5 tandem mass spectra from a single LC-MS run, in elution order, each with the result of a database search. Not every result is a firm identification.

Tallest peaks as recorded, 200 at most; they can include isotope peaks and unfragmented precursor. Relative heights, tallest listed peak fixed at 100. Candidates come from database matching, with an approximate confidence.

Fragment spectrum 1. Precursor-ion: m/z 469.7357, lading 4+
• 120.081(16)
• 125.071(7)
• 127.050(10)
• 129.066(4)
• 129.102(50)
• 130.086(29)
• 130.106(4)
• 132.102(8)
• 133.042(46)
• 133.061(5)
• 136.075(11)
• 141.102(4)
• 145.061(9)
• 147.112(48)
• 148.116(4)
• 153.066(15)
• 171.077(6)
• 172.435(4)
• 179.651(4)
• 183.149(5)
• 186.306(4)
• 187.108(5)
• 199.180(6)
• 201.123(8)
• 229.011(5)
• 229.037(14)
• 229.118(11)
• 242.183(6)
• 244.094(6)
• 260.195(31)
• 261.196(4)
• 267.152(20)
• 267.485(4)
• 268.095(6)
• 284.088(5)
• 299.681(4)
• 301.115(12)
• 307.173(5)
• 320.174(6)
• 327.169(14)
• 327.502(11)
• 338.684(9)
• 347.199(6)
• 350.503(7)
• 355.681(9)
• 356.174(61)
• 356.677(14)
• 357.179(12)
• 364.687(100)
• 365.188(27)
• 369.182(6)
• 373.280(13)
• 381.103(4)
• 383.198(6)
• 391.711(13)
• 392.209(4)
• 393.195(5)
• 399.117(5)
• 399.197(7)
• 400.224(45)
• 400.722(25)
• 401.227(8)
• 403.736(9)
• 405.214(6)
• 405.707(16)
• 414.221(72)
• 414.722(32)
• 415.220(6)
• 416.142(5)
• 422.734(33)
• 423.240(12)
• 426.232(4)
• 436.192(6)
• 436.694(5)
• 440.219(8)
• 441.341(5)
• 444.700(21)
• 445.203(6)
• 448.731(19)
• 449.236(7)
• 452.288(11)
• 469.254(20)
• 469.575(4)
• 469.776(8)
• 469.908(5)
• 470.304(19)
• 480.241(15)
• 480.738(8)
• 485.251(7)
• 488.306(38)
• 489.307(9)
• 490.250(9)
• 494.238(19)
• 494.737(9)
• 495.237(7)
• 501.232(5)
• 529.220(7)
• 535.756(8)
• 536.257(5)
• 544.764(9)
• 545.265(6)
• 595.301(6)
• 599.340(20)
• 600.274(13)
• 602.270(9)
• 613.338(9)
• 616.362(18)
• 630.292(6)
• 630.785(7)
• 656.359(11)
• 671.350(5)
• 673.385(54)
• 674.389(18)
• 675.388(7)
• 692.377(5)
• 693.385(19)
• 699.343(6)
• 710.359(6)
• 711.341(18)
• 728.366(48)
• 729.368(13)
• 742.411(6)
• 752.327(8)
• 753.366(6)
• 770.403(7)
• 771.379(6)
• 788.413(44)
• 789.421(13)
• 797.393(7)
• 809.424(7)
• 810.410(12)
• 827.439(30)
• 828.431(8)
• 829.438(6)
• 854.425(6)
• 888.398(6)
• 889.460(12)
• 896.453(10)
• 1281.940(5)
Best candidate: KDRVNDVC[+57.0215]TN[+0.9840]GQDLIK, confident, 99%
Formula: C76H130N24O29S | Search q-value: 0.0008
Explained peaks: 147.112: y1, 260.195: y2, 373.280: y3, 488.306: y4, 616.362: y5, 673.385: y6, 788.413: y7, 889.460: y8, 613.338: b5, 307.173: b5^2, 728.366: b6, 364.687: b6^2, 827.439: b7, 414.221: b7^2, 494.238: b8^2, 544.764: b9^2, 602.270: b10^2, 630.785: b11^2, 752.327: b13^2, 129.102: y1-18, 130.086: y1-17, 242.183: y2-18, 599.340: y5-17, 299.681: y5-18^2, 656.359: y6-17, 770.403: y7-18, 771.379: y7-17, 383.198: b3-17, 710.359: b6-18, 711.341: b6-17, 355.681: b6-18^2, 356.174: b6-17^2, 809.424: b7-18, 810.410: b7-17, 405.214: b7-18^2, 405.707: b7-17^2, 535.756: b9-18^2, 201.123: internal DL-28, 229.118: internal DL, 244.094: internal QD, 301.115: internal N[+0.9840]GQ, 416.142: internal N[+0.9840]GQD, 133.042: imm C(cam), 130.106: y1-18 M+1, 148.116: y1 M+1, 356.677: b6-17^2 M+1, 357.179: b6-17^2 M+2, 365.188: b6^2 M+1, 414.722: b7^2 M+1, 415.220: b7^2 M+2, 489.307: y4 M+1, 494.737: b8^2 M+1, 495.237: b8^2 M+2, 536.257: b9-18^2 M+1, 545.265: b9^2 M+1, 674.389: y6 M+1, 675.388: y6 M+2, 729.368: b6 M+1, 789.421: y7 M+1

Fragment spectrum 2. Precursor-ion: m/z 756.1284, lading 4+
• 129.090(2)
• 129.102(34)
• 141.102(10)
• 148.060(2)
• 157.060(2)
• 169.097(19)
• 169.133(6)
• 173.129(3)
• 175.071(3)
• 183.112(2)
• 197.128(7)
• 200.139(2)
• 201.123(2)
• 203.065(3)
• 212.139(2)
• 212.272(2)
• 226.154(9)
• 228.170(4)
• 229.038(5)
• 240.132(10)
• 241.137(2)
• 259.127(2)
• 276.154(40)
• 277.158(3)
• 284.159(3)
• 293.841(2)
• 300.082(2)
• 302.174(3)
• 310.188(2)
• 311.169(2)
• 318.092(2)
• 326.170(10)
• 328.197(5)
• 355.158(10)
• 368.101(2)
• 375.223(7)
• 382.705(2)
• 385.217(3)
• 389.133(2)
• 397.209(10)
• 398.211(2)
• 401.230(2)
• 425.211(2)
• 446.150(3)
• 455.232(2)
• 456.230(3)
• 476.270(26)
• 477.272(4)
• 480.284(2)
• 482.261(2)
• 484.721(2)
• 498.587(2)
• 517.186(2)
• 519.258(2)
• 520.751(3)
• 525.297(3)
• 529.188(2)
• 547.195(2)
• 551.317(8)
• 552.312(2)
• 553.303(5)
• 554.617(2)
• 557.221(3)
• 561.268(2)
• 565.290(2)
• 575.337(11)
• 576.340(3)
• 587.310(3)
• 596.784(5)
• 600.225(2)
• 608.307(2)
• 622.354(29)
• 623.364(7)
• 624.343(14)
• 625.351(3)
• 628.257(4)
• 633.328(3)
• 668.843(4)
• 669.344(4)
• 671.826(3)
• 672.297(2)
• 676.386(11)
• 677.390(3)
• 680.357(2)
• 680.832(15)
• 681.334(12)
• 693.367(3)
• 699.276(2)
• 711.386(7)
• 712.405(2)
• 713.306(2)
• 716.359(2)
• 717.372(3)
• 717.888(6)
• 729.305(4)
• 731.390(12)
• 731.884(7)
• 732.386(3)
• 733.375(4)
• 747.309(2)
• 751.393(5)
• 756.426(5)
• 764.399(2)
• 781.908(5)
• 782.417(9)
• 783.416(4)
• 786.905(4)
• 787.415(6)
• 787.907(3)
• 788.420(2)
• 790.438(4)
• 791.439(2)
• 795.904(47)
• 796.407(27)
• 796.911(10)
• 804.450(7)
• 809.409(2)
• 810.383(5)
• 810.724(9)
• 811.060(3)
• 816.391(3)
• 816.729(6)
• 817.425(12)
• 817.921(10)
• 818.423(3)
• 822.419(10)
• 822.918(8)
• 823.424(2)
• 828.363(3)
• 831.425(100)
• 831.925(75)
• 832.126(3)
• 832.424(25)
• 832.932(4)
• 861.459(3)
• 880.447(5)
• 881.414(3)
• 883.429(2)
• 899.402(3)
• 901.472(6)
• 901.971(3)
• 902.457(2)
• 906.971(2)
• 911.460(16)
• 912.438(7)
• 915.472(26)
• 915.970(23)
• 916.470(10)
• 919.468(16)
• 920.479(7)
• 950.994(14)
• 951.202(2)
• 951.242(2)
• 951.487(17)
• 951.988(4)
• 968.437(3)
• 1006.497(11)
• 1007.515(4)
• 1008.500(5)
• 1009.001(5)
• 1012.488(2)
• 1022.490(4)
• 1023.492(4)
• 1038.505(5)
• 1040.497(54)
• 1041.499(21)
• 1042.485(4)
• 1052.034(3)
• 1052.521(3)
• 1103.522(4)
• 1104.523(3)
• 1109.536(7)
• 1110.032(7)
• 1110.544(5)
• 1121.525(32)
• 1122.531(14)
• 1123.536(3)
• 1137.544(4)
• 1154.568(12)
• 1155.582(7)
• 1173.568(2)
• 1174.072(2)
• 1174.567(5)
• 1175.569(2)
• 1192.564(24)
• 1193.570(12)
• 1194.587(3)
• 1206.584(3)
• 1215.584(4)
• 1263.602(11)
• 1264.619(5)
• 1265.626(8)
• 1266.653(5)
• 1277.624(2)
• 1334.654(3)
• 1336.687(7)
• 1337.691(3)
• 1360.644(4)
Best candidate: KAQGPAASAEEPKPVEAPAAN[+0.9840]SDQTVTVKE, confident, 99%
Formula: C128H209N35O49 | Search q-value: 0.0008
Explained peaks: 148.060: y1, 276.154: y2, 375.223: y3, 476.270: y4, 575.337: y5, 676.386: y6, 804.450: y7, 919.468: y8, 1006.497: y9, 1121.525: y10, 561.268: y10^2, 1192.564: y11, 596.784: y11^2, 1263.602: y12, 1360.644: y13, 680.832: y13^2, 716.359: y14^2, 200.139: b2, 328.197: b3, 385.217: b4, 553.303: b6, 624.343: b7, 711.386: b8, 782.417: b9, 911.460: b10, 456.230: b10^2, 1040.497: b11, 520.751: b11^2, 1137.544: b12, 1265.626: b13, 633.328: b13^2, 731.390: b15^2, 795.904: b16^2, 831.425: b17^2, 554.617: b17^3, 915.472: b19^2, 950.994: b20^2, 1008.500: b21^2, 1052.034: b22^2, 1109.536: b23^2, 1173.568: b24^2, 816.391: b25^3, 259.127: y2-17, 787.415: y7-17, 901.472: y8-18, 902.457: y8-17, 1103.522: y10-18, 1174.567: y11-18, 671.826: y13-18^2, 183.112: b2-17, 310.188: b3-18, 311.169: b3-17, 693.367: b8-18, 764.399: b9-18, 382.705: b9-18^2, 1022.490: b11-18, 786.905: b16-18^2, 822.419: b17-18^2, 906.971: b19-17^2, 1215.584: b25-17^2, 141.102: internal PA-28, 169.097: internal PA, 169.133: internal PV-28, 173.129: internal TV-28, 175.071: internal N[+0.9840]S-28, 197.128: internal PV, 201.123: internal TV, 203.065: internal N[+0.9840]S, 226.154: internal PK, 228.170: internal VK, 240.132: internal PAA, 300.082: internal N[+0.9840]SD-18, 318.092: internal N[+0.9840]SD, 326.170: internal PVE, 355.158: internal PAAN[+0.9840], 397.209: internal PVEA, 446.150: internal N[+0.9840]SDQ, 551.317: internal PKPVE, 557.221: internal PAAN[+0.9840]SD, 622.354: internal PKPVEA, 241.137: internal PAA M+1, 277.158: y2 M+1, 398.211: internal PVEA M+1, 477.272: y4 M+1, 576.340: y5 M+1, 625.351: b7 M+1, 677.390: y6 M+1, 681.334: y13^2 M+1, 783.416: b9 M+1, 788.420: y7-17 M+1, 796.407: b16^2 M+1, 796.911: b16^2 M+2, 816.729: b25^3 M+1, 822.918: b17-18^2 M+1, 823.424: b17-18^2 M+2, 831.925: b17^2 M+1, 832.424: b17^2 M+2, 832.932: b17^2 M+3, 915.970: b19^2 M+1, 916.470: b19^2 M+2, 920.479: y8 M+1, 951.487: b20^2 M+1, 951.988: b20^2 M+2, 1009.001: b21^2 M+1, 1023.492: b11-18 M+1, 1041.499: b11 M+1, 1104.523: y10-18 M+1, 1110.032: b23^2 M+1, 1110.544: b23^2 M+2, 1122.531: y10 M+1, 1123.536: y10 M+2, 1174.072: b24^2 M+1, 1175.569: y11-18 M+1, 1193.570: y11 M+1

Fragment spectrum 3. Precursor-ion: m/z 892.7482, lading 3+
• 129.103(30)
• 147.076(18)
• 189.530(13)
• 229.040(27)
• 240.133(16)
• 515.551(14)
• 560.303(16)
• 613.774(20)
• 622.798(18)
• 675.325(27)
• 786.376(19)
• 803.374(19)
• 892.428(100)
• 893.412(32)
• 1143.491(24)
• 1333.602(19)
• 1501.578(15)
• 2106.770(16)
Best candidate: KEPAQC[+57.0215]TEQATVDTNSLQN[+0.9840]GDKLQ, probable, 90%
Formula: C108H178N32O45S | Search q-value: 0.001
Explained peaks: 147.076: y1, 560.303: y5, 675.325: y6, 803.374: y7, 1333.602: y12, 1143.491: b10, 786.376: y7-17, 240.133: b2-18, 613.774: b11-18^2

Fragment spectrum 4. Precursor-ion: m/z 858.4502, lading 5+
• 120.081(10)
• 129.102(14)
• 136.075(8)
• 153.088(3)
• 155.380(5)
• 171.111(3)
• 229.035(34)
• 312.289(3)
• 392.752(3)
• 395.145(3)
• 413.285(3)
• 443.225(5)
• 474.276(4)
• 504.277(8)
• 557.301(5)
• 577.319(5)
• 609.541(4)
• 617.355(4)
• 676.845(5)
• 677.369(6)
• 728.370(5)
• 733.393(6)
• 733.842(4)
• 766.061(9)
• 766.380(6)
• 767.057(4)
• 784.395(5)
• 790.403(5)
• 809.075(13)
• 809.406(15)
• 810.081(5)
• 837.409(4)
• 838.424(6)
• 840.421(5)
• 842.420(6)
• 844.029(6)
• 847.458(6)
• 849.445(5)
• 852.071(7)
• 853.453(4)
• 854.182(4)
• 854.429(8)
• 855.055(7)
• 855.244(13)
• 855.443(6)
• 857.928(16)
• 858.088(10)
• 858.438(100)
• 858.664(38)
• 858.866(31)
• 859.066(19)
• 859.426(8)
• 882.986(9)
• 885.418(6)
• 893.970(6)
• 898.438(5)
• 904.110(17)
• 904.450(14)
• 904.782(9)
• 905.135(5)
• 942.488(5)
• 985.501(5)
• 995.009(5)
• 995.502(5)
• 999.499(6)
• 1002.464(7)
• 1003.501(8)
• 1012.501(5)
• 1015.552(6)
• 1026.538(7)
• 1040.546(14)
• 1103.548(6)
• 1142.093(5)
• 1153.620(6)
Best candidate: KK[+57.0215]VQSLQDEVAFLRSNHEEEVADLLAQIQASHITVER, unlikely, 25%
Explained peaks: 504.277: y4, 617.355: y5, 1040.546: y9, 1153.620: y10, 577.319: y10^2, 847.458: y15^2, 882.986: y16^2, 413.285: b3, 557.301: b9^2, 766.061: b19^3, 809.075: b20^3, 904.110: b23^3, 942.488: b16-17^2, 855.055: prec-17^5, 120.081: imm F, 809.406: b20^3 M+1, 904.450: b23^3 M+1, 904.782: b23^3 M+2

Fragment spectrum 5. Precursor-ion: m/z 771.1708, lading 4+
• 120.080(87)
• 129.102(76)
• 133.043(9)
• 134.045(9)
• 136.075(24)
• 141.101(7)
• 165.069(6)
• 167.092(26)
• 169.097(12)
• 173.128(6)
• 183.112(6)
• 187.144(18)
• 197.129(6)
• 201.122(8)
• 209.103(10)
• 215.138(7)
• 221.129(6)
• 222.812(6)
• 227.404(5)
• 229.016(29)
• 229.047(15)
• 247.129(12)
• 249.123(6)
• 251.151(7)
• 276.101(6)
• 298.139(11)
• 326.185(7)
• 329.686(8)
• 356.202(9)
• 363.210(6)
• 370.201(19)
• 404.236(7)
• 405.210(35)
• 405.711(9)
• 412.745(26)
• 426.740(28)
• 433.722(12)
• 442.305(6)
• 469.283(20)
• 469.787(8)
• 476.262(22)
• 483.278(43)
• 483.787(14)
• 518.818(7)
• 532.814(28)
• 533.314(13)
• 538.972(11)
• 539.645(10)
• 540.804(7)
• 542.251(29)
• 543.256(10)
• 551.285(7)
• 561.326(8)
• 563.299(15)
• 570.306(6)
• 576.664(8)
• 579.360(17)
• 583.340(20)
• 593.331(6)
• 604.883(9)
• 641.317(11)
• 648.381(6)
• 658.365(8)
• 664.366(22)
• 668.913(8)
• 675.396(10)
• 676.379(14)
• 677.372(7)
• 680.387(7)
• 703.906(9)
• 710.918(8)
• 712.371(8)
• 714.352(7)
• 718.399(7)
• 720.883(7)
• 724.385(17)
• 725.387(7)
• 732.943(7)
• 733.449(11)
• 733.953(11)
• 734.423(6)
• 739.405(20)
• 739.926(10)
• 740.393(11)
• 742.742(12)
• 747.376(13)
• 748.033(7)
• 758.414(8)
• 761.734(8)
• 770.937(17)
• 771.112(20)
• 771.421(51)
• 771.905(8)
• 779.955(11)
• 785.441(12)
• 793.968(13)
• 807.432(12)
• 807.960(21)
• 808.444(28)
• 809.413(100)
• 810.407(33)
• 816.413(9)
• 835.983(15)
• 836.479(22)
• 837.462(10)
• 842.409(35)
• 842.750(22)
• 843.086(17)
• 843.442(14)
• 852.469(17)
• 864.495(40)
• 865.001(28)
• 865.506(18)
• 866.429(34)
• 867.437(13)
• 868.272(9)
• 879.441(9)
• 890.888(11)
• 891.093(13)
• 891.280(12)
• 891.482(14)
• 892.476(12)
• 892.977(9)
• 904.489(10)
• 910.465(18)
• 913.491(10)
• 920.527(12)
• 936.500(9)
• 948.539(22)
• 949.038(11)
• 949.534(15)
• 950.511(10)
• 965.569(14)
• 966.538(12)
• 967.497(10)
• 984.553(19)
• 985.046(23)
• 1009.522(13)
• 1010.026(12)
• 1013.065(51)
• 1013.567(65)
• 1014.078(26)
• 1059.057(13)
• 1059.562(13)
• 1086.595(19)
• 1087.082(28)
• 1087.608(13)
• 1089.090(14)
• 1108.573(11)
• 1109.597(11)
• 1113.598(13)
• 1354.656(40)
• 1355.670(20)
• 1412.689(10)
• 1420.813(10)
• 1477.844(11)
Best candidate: KLLSHC[+57.0215]LLVTLAAH[+57.0215]LPAEFTPAVHASLD, probable, 90%
Formula: C140H225N37O39S | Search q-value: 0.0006
Explained peaks: 247.129: y2, 542.251: y5, 641.317: y6, 712.371: y7, 809.413: y8, 405.210: y8^2, 910.465: y9, 1354.656: y13, 1009.522: y19^2, 1059.057: y20^2, 442.305: b4, 579.360: b5, 739.405: b6, 370.201: b6^2, 852.469: b7, 426.740: b7^2, 965.569: b8, 483.278: b8^2, 532.814: b9^2, 583.340: b10^2, 675.396: b12^2, 1420.813: b13, 710.918: b13^2, 807.960: b14^2, 538.972: b14^3, 864.495: b15^2, 576.664: b15^3, 948.539: b17^2, 1013.065: b18^2, 1086.595: b19^2, 758.414: b20^3, 141.101: internal PA-28, 169.097: internal PA, 173.128: internal LS-28, 183.112: internal LS-18, 187.144: internal TL-28, 197.129: internal TL-18, 201.122: internal LS, 209.103: internal HA, 215.138: internal TL, 221.129: internal FT-28, 249.123: internal FT, 298.139: internal PAE, 476.262: internal AH[+57.0215]LP, 120.080: imm F, 133.043: imm C(cam), 405.711: y8^2 M+1, 533.314: b9^2 M+1, 543.256: y5 M+1, 865.001: b15^2 M+1, 865.506: b15^2 M+2, 949.038: b17^2 M+1, 949.534: b17^2 M+2, 1010.026: y19^2 M+1, 1013.567: b18^2 M+1, 1059.562: y20^2 M+1, 1355.670: y13 M+1

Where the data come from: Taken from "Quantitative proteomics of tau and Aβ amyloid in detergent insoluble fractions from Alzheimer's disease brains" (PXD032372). Species: Homo sapiens. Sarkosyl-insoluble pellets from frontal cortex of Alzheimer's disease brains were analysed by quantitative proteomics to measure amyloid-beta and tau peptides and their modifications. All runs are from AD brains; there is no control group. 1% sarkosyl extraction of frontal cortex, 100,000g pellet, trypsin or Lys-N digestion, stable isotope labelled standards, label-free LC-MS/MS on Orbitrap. Sample details: material: frontal cortex; clinical group: Alzheimer's disease. Cleaved with Lys-N. Fragmentation was carried out by HCD, with Orbitrap Eclipse as the instrument.